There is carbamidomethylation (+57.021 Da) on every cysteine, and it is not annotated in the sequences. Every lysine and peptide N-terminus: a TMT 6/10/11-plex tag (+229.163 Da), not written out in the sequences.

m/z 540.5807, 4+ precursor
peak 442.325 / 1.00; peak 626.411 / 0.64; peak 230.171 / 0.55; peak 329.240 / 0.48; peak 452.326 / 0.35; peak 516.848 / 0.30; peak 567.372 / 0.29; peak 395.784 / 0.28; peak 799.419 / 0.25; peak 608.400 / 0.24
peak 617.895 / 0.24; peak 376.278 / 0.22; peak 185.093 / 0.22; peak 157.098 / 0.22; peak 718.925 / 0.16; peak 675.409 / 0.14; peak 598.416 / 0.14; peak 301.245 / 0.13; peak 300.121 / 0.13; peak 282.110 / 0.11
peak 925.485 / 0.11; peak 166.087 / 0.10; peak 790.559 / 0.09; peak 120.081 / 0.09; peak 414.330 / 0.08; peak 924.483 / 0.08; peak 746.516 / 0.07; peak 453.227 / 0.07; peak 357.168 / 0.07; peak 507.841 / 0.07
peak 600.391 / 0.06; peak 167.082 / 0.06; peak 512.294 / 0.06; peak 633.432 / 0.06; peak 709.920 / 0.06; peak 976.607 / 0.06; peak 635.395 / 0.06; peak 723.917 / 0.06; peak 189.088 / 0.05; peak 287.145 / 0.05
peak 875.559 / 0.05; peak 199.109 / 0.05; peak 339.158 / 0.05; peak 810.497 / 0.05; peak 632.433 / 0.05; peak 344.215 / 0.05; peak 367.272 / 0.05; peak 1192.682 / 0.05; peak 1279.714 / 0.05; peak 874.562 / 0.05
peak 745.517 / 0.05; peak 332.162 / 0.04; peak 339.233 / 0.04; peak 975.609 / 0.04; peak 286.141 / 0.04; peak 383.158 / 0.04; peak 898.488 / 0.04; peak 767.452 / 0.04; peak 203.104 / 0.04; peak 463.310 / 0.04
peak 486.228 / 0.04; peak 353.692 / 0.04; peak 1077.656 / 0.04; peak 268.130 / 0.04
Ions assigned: y1 +K (376.278), y2 2+ +K (367.272), y3 +G (790.559), y3 2+ (395.784), y4 2+ +I (452.326), y5 2+ +E (516.848), y6 2+ +T (567.372), y7 2+ +T (617.895), y8 2+ +D (675.409), y9 2+ +S (718.925), y10 2+ +P (767.452), b1 +V (329.240), b2 +I (442.325), b4 +PS (626.411), b6 +PS (810.497), y5-H2O 2+ (507.841), y9-H2O 2+ (709.920), b4-H2O (608.400), a1 (301.245), a2 (414.330), a4 (598.416), internal PS-CO (157.098), internal PS-H2O (167.082), internal PS (185.093), internal TT (203.104), internal PSD-H2O (282.110), internal PSD (300.121), intact tag (230.171)
Ranking: {"VIPSPSDTTEIGKK": 0.99}
Formula: C88[13C]12H170N19[15N]3O29 | Monoisotopic mass: 2158.2818 Da | Mass error: +5.5 ppm | Intensity explained: 74% | Backbone bonds with an ion: 12 of 13 | From protein: tryptophan synthase (Dhaf_0861, B8FX38) | Protein's organism: Desulfitobacterium hafniense | Measured neutral mass: 2158.294 Da | Stretches of unproven order: P3-S4

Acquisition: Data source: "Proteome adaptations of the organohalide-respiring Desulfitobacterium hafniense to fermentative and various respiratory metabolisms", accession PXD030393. Sample origin: Desulfitobacterium hafniense DCB-2. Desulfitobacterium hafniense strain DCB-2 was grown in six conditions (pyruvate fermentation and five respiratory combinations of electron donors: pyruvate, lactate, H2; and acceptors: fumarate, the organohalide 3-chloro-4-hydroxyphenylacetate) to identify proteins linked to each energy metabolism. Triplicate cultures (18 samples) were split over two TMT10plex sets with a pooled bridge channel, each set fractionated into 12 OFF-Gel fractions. Sample details: strain: DCB-2; material: cells; extract: OFF-Gel peptide fraction; fraction: 07. Protein digestion was performed with trypsin. Spectra from Orbitrap Fusion Lumos, fragmentation method HCD.